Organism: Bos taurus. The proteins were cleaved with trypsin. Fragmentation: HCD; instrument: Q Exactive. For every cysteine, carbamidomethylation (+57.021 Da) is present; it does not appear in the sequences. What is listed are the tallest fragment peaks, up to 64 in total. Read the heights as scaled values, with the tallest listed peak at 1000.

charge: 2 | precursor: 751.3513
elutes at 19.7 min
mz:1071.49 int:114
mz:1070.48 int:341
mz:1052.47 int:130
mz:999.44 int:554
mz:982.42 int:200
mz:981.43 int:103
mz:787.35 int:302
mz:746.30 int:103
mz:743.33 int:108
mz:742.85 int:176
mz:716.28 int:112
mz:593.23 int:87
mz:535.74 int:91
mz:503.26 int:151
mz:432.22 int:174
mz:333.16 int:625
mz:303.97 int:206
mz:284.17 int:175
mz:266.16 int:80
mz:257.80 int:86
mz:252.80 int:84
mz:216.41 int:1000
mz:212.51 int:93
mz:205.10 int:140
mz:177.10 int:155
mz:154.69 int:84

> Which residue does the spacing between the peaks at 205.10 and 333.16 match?
The residue matching the gap of 128.06 is glutamine (Q), residue mass 128.06.

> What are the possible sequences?
  GFQVAPDHHNDHK | 0.99

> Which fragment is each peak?
284.17 y2; 999.44 y8; 1070.48 y9; 535.74 y9++; 205.10 b2; 333.16 b3; 432.22 b4; 503.26 b5; 981.43 y8-H2O; 1052.47 y9-H2O; 177.10 a2; 716.28 int(PDHHND)

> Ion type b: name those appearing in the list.
b2, b3, b4 and b5.

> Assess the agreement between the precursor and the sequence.
The theoretical m/z is 751.3502, which gives an error of +1.5 ppm.

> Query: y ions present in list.
y2, y8 and y9.